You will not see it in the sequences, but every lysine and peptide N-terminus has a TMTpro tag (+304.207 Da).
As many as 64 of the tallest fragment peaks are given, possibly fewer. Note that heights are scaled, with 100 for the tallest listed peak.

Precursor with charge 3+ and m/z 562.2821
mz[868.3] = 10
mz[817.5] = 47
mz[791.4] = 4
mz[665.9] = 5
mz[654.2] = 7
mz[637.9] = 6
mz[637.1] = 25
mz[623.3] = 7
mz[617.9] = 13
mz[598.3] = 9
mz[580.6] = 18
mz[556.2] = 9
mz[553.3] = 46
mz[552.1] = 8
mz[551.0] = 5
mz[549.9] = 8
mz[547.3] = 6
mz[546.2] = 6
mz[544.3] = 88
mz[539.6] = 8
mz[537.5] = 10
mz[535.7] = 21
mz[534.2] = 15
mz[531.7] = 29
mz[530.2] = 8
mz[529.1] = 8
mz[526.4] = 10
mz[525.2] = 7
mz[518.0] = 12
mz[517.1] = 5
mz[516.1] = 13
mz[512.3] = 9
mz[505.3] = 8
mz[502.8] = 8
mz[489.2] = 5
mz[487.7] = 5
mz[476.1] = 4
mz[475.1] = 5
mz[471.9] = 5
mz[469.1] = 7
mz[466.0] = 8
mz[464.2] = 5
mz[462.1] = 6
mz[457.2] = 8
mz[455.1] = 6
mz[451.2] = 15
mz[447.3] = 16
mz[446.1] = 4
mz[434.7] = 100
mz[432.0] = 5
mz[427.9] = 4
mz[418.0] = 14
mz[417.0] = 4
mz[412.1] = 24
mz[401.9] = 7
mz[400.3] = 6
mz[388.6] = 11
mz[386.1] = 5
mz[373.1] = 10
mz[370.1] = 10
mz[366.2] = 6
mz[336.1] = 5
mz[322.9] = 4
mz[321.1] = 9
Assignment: FDSYPM[Oxidation]VLGAQH (45%)
Peak assignments:
386.1 y7^2
412.1 y4
434.7 y8^2
516.1 y9^2
525.2 y5
531.7 b6^2
654.2 b3
817.5 b4
868.3 y8

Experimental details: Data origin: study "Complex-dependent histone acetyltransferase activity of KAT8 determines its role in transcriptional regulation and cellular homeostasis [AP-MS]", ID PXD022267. The biological material was derived from Homo sapiens. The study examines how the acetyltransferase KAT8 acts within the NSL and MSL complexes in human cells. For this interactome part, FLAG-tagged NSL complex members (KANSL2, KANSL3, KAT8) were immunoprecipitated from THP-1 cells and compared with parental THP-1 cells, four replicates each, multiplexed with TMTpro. Experimental condition: strain: THP-1; material: cells, anti-FLAG immunoprecipitate; treatment: anti-FLAG pull-down; mixed bait: parental, FLAG-KANSL2, FLAG-KANSL3, FLAG-KAT8. The sample was digested using trypsin. The spectra come from Orbitrap Fusion Lumos, and fragmentation was by CID. The fragment scans are low resolution (about ±0.5 m/z).